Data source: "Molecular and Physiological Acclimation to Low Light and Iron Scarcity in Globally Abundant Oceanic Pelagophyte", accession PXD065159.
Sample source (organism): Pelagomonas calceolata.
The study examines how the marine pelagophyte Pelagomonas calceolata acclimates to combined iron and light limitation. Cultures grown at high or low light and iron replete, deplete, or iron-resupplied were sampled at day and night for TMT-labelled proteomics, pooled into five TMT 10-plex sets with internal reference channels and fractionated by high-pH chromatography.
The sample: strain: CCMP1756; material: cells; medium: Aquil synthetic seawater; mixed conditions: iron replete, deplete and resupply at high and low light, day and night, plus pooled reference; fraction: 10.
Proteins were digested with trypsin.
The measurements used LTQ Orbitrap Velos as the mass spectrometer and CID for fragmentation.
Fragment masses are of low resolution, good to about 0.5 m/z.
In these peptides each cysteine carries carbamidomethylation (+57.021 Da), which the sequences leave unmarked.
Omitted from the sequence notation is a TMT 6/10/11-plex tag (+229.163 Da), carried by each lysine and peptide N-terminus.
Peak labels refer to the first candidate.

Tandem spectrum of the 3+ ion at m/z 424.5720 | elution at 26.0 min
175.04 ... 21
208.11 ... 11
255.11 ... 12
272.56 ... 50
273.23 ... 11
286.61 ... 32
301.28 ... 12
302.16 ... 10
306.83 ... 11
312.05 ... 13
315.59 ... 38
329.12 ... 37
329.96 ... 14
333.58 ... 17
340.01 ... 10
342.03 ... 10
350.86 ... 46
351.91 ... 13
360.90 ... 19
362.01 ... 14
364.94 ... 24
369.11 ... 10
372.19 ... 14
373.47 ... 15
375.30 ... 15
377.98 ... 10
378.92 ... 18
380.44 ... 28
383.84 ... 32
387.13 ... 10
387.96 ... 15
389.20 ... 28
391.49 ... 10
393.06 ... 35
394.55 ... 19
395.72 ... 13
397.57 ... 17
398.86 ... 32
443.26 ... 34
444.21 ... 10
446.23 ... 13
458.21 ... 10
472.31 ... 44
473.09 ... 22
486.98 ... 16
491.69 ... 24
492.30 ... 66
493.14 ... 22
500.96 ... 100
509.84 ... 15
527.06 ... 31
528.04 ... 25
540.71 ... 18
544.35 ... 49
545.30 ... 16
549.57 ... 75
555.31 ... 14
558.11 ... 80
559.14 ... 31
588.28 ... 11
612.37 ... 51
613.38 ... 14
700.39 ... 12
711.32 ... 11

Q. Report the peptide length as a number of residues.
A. 10 residues in total.

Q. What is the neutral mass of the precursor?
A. Using (m/z − 1.00728) × 3, the mass is 1270.694 Da.

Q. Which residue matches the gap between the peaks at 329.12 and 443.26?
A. The separation is 114.14, consistent with asparagine (N) at residue mass 114.04.

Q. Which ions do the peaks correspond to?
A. 175.04 = y1 | 272.56 = y5++ | 286.61 = b3++ | 329.12 = y3 | 350.86 = y7++ | 364.94 = b5++ | 443.26 = y4 | 444.21 = y4 M+1 | 472.31 = b7++ | 500.96 = b8++ | 544.35 = y5 or a3 | 549.57 = b9++ | 700.39 = y7

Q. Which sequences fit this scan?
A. RGEGVTNGPR, probability 99%

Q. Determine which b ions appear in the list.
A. b3, b5, b7, b8 and b9.

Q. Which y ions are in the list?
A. y1, y3, y4, y5 and y7.

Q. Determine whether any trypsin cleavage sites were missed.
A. Missed cleavage count: 1; located after R1.

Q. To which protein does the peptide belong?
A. Bud22 domain-containing protein (PECAL_3P11490, A0A8J2SFQ0), residues 234 to 243.